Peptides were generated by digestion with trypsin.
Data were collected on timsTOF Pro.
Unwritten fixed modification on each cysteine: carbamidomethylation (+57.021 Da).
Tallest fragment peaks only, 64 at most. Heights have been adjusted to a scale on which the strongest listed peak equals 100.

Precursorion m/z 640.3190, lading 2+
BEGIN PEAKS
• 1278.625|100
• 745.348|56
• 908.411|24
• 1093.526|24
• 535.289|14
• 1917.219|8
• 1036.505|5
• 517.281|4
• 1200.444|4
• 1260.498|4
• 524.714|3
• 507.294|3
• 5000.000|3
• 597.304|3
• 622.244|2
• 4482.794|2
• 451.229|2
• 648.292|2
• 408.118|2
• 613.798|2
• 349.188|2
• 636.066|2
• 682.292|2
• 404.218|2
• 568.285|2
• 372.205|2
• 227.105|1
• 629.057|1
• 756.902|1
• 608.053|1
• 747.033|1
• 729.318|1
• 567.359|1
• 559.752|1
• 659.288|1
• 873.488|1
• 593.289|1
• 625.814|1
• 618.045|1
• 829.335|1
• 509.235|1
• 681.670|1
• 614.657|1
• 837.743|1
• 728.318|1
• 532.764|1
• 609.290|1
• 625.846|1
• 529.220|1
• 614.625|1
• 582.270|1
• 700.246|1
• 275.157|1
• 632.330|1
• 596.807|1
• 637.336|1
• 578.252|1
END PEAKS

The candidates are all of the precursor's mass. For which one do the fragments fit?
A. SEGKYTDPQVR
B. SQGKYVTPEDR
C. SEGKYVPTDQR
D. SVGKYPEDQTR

Option D. Matches among the b and y ions: 1 for A, 2 for B, 1 for C and 9 for D.

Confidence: confident, 99%
Assignments: 745.348 y6 | 908.411 y7 | 1093.526 y9 | 535.289 b5 | 1036.505 y8 | 517.281 b5-H2O | 507.294 a5 | 648.292 y5 | 349.188 GKY internal | 404.218 y3 | 728.318 y6-NH3 | 632.330 b6 | 596.807 y10++